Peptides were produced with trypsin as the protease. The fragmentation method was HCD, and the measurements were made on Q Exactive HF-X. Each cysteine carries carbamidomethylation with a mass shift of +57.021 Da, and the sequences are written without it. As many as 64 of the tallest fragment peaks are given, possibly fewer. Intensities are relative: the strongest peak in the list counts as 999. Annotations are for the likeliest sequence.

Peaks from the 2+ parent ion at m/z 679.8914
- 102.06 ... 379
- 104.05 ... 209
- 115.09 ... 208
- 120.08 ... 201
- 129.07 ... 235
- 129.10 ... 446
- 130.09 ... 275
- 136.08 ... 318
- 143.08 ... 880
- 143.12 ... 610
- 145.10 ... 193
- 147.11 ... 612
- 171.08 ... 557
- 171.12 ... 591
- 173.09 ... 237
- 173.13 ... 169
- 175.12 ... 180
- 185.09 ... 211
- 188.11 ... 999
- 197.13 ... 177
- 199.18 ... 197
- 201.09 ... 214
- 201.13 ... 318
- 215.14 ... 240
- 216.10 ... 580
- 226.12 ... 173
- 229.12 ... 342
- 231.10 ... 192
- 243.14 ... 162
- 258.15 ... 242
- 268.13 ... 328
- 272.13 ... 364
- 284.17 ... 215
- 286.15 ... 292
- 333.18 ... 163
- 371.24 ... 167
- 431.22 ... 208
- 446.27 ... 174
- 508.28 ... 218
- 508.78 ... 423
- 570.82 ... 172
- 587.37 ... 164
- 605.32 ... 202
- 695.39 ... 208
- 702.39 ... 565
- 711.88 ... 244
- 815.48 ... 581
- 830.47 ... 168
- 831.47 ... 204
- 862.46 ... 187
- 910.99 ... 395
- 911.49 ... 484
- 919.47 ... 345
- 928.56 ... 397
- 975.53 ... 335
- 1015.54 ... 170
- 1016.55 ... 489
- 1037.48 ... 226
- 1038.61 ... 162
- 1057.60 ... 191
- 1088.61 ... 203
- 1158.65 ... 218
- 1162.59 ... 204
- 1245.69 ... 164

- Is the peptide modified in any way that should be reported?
  No, none to report.

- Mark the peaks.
  102.06 = imm. E, 173.13 = a(2)+, 175.12 = y(1)+, 201.13 = b(2)+, 284.17 = b(3)-H2O+, 431.22 = b(4)+, 570.82 = y(10)-H2O++, 587.37 = y(5)+, 702.39 = y(6)+, 815.48 = y(7)+, 928.56 = y(8)+, 1057.60 = y(9)+, 1158.65 = y(10)+, 1245.69 = y(11)+

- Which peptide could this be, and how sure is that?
    ISTELIDEAVLR (0.99)

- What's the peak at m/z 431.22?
  The peak at m/z 431.22 is the ion b(4)+, which here means the first 4 residues (ISTE), charge 1+.

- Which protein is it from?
  beta-glucosidase (CKN69_05180, A0A7Z8D0C9, Carnobacterium divergens), residues 314 to 325.

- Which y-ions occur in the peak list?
  y1, y5, y6, y7, y8, y9, y10 and y11.